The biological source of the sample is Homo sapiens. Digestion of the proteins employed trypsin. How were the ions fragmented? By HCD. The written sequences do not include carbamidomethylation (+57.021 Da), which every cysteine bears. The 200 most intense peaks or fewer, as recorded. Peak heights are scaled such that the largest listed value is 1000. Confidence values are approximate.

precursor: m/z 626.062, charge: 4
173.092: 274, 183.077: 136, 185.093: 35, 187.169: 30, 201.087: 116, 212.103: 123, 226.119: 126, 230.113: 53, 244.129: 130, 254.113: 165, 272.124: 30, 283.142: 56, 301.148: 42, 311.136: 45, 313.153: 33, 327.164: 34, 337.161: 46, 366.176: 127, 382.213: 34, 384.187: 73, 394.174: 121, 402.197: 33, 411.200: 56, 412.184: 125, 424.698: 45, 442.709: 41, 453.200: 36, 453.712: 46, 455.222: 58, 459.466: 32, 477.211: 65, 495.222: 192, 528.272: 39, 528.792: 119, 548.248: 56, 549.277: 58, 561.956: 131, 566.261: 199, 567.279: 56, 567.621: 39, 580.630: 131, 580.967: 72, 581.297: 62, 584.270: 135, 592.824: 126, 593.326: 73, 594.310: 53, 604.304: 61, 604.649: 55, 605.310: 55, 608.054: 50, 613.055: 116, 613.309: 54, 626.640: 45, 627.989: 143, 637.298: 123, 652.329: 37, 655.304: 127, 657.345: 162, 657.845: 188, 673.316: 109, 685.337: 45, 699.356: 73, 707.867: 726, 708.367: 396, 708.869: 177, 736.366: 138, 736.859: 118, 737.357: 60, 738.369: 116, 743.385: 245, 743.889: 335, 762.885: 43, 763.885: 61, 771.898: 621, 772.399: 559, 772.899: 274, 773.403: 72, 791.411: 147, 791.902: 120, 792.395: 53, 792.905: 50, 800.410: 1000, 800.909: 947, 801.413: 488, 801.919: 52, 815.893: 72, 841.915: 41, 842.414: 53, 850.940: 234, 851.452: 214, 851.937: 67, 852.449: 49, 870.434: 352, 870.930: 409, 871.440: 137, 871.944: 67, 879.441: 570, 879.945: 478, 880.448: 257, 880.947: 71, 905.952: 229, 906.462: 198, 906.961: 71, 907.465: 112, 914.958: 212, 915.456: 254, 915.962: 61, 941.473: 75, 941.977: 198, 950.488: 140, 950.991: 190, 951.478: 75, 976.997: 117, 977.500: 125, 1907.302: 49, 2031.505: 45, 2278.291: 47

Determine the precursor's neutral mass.
The expression (m/z − 1.00728) × 4 evaluates to 2500.219 Da.

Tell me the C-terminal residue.
Lysine (K).

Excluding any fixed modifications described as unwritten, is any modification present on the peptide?
No, nothing to report.

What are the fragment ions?
y_8++ 528.792, y_9++ +Q 592.824, y_10++ +E 657.345, y_11++ +T 707.867, y_12++ +A 743.385, y_13++ +G 771.898, y_14++ +G 800.410, y_15++ +T 850.940, y_15+++ 567.621, y_16++ +G 879.441, y_17++ +A 914.958, y_18++ +A 950.488, y_24+++ 791.411, b_2+ +EA 201.087, b_3+ +A 272.124, b_8+ 673.316, y_11-NH3++ 699.356, y_13-H2O++ 762.885, y_14-NH3++ 791.902, y_15-H2O++ 841.915, y_15-NH3++ 842.414, y_16-H2O++ 870.434, y_16-NH3++ 870.930, y_17-H2O++ 905.952, y_18-H2O++ 941.473, y_18-NH3++ 941.977, y_19-H2O++ 976.997, b_2-H2O+ 183.077, b_3-H2O+ 254.113, b_4-H2O+ 311.136, b_5-H2O+ 412.184, b_7-H2O+ 584.270, b_8-H2O+ 655.304, a_2+ 173.092, a_3+ 244.129, int(AGT-H2O) 212.103, int(QP) 226.119, int(AGT) 230.113, int(AAGT) 301.148, y_9++ 13C 593.326, y_10++ 13C 657.845, y_11++ 13C 708.367, y_11++ 13C2 708.869, y_12++ 13C 743.889, y_13++ 13C 772.399, y_13++ 13C2 772.899, y_13++ 13C3 773.403, y_14++ 13C 800.909, y_14++ 13C2 801.413, y_14++ 13C3 801.919, y_16++ 13C 879.945, y_16++ 13C2 880.448, y_16++ 13C3 880.947, y_17++ 13C 915.456, y_17++ 13C2 915.962, y_18++ 13C 950.991, y_19-H2O++ 13C 977.500

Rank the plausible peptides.
EAAGTTAAAGTGGATEQPPRHREHK
Reliability: high

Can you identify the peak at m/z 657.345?
It is y_10++ at m/z 657.345: the last 10 residues (EQPPRHREHK), charge 2+.

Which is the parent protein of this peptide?
U4/U6.U5 tri-snRNP-associated protein 1 (SART1, O43290), residues 12 to 36.

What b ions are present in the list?
b2, b3 and b8.